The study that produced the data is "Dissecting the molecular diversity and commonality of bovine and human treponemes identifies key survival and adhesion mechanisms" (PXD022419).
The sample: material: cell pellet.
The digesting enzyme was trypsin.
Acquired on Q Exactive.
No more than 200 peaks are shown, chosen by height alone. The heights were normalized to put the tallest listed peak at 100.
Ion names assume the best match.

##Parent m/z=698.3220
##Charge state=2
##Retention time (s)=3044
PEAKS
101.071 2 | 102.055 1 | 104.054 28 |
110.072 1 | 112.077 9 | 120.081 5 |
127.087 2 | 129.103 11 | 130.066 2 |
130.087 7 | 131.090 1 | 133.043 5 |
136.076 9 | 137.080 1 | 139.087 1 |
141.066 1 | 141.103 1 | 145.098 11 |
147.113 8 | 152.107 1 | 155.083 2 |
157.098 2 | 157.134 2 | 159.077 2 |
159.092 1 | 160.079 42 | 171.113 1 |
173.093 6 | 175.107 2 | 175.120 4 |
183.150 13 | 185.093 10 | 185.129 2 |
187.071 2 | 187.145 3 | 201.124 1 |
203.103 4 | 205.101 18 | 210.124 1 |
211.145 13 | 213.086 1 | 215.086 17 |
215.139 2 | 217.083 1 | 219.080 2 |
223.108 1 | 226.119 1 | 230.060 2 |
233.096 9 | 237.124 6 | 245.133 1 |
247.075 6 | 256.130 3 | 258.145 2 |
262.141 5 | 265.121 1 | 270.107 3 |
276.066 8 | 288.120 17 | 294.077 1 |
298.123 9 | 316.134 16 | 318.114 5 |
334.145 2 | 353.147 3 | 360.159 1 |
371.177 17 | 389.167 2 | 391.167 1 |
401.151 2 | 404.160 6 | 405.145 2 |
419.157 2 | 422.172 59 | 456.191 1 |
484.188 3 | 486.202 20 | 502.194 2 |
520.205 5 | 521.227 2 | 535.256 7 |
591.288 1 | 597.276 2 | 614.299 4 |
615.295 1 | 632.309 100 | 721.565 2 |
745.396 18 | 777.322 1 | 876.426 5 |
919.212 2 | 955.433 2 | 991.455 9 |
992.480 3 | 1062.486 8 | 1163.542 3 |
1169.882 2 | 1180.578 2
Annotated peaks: 104.054: imm M | 129.103: y1-H2O | 130.087: y1-NH3 | 131.090: y1-NH3 M+1 | 133.043: imm C(cam) | 145.098: int TA-CO | 147.113: y1 | 155.083: int TA-H2O | 159.077: int AD-CO | 173.093: int TA | 175.107: int TT-CO | 183.150: int LP-CO | 185.093: int TT-H2O | 187.071: int AD | 203.103: int TT | 205.101: a2 | 211.145: int LP | 215.086: b2-H2O | 219.080: int DM-CO | 233.096: b2 | 245.133: int ML | 247.075: int DM | 262.141: y2 | 270.107: int TAD-H2O | 276.066: int C(+57.02)D | 288.120: int TAD | 316.134: b3-H2O | 318.114: int ADM | 334.145: b3 | 360.159: int DML | 371.177: int PIC(+57.02) | 389.167: int TTAD | 404.160: y3-H2O | 405.145: y3-NH3 | 419.157: int TADM | 422.172: y3 | 486.202: int PIC(+57.02)D | 502.194: b5-H2O | 520.205: b5 | 535.256: y4 | 614.299: y5-H2O | 632.309: y5 | 745.396: y6 | 876.426: y7 | 991.455: y8 | 1062.486: y9 | 1163.542: y10
Proposed sequence: MTTADMLPIC(+57.02)DK
Confidence: 99%
Close rivals: n/a
Molecular formula: C57H98N14O20S3
Monoisotopic mass: 1394.6244 Da
Error: +3.6 ppm
Matched intensity: 77%
Bond coverage: 10 of 11
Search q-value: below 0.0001
Observed mass: 1394.629 Da
Order not fixed by the main ion series: M1-T2